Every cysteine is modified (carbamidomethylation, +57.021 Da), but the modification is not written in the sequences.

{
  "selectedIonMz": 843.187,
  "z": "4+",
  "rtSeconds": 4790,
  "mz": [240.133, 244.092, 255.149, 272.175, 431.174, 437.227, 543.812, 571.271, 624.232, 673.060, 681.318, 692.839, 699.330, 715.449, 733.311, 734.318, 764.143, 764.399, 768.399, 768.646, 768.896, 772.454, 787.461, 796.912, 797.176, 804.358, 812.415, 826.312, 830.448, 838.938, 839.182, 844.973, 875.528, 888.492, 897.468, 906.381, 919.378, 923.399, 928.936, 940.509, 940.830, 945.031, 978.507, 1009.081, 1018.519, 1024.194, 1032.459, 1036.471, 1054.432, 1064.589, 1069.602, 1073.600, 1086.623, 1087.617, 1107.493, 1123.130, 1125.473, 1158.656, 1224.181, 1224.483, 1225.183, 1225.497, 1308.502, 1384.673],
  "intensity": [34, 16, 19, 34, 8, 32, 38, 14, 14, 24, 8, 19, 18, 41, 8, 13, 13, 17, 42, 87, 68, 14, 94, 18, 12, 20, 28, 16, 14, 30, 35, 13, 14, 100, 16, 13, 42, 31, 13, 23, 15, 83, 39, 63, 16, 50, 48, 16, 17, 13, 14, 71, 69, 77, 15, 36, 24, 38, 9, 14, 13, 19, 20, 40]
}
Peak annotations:
715.449 → y6
787.461 → y14++
844.973 → y15++ +D
888.492 → y16++ +S
945.031 → y17++ +L
1009.081 → y18++ +K
673.060 → y18+++
1073.600 → y19++ +E
1123.130 → y20++ +V
1158.656 → y21++ +A
1224.181 → y22++ +M
897.468 → y24+++ +DQ
978.507 → y26+++ +NE
1024.194 → y27+++ +H
768.399 → y27++++
437.227 → b3 +WLH
923.399 → b7
1054.432 → b8 +M
1125.473 → b9 +A
1064.589 → y19-H2O++
906.381 → b7-NH3
272.175 → a2
838.938 → precursor-NH3++++
244.092 → int NE
768.646 → y27++++ isotope
768.896 → y27++++ 2nd isotope
839.182 → precursor-NH3++++ isotope
Potential peptides:
1) WLHNEDQMAVEKLSDGIRKFAADAVKLER - 99%
Chemical formula: C148H237N43O45S
Calculated monoisotopic mass: 3368.7299 Da
Matched intensity: 58%
Backbone bonds with an ion: 13 of 28
Measured neutral mass: 3368.719 Da
Stretches of unproven order: W1-L2, N4-E5, D6-Q7, G16-D23, A24-R29

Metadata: Sample organism: Homo sapiens. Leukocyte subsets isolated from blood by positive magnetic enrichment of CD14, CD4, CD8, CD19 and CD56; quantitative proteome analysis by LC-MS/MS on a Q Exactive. Sample conditions: clinical group: rheumatoid arthritis; material: CD14+ monocytes; method: LC-MS/MS Q Exactive. Proteolysis was carried out with trypsin. Fragmentation | HCD.